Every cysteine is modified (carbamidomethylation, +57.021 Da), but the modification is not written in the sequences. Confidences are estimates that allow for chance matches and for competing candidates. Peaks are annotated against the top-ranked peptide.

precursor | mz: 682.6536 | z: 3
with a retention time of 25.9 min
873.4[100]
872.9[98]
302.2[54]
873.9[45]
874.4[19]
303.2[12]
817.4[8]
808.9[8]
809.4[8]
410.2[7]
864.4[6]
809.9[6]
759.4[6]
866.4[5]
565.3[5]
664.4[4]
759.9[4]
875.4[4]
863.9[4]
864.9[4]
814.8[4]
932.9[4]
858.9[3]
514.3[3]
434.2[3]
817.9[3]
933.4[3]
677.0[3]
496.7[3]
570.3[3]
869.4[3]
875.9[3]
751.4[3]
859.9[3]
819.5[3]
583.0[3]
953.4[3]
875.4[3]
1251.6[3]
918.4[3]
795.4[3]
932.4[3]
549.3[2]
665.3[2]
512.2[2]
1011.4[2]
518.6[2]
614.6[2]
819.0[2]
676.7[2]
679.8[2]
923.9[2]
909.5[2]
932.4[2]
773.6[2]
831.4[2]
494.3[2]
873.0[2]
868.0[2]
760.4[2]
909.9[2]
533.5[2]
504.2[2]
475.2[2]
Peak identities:
y2	302.2
y4-NH3	512.2
b5	565.3
b6	664.4
b6 M+1	665.3
b7	751.4
b14++	759.4
y6	795.4
b15++	808.9
b8	866.4
b16++	872.9
y16++	923.9
b9	953.4
b12	1251.6
Likeliest peptide: KASYDVSDSGQLEHVQPW (prob. 0.99)
Monoisotopic mass: 2044.9490 Da | Mass error: -4.9 ppm | From protein: ATP-dependent 6-phosphofructokinase, platelet type (PFKP, Q01813) | Precursor neutral mass: 2044.939 Da | Residues whose order the peaks leave open: K1-A2, S3-D5, G10-L12, E13-H14, P17-W18

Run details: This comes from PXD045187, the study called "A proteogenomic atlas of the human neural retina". Source species: Homo sapiens. Enzymatic digestion was performed using chymotrypsin. Data were collected on timsTOF Pro 2. Low-resolution MS/MS; allow 0.5 m/z on fragment masses.